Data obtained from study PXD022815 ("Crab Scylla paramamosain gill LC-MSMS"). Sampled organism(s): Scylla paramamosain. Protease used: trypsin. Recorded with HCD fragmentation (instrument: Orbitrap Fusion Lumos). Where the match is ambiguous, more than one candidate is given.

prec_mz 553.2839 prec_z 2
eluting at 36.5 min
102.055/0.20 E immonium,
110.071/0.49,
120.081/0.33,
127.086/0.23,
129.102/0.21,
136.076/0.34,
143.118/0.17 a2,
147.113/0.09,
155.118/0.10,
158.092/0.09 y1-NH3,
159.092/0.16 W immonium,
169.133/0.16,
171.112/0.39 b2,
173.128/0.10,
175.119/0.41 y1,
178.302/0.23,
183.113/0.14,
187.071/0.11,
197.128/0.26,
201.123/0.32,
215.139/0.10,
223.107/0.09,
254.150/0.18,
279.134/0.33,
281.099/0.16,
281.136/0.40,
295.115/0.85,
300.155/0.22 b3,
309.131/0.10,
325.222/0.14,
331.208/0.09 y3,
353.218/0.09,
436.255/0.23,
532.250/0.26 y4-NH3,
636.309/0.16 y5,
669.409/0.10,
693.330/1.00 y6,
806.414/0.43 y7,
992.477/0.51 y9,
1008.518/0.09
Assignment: LGELGSW[Dioxidation]VGR
ID confidence: probable, 90%
Modifications: dioxidation on W7; Formula: C48H76N14O16; Precursor mass error: -2.8 ppm; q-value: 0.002; Measured neutral mass: 1104.553 Da; Stretches of unproven order: S6-W7, V8-G9